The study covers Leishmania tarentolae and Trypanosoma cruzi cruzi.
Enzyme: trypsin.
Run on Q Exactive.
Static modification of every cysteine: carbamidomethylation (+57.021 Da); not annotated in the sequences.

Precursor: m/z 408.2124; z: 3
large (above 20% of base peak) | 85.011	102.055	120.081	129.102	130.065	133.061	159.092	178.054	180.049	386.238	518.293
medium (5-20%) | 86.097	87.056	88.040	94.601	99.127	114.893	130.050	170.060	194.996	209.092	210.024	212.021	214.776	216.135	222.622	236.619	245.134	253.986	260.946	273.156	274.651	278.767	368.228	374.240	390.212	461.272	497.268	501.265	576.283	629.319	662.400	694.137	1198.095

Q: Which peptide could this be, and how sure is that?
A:
1. NKFWEGSKIN - very strong

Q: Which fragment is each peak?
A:
y5: 518.293
internal GSKI: 386.238
imm(W): 159.092
y1: 133.061
imm(F): 120.081
imm(E): 102.055
imm(L/I): 86.097
internal GSK: 273.156
y6-H2O: 629.319
y3: 374.240
a1: 87.056
y4: 461.272
b3: 390.212
y5-NH3: 501.265

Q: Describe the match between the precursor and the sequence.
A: Theoretical m/z 408.2120; mass error +0.9 ppm.

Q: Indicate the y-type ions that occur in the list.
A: y1, y3, y4 and y5.

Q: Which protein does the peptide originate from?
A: Putative ATP synthase F1 subunit gamma protein (C4B63_43g126, A0A2V2VAZ5, Trypanosoma cruzi), residues 297 to 306 (shared; other genes: 2).

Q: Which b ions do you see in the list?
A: b3.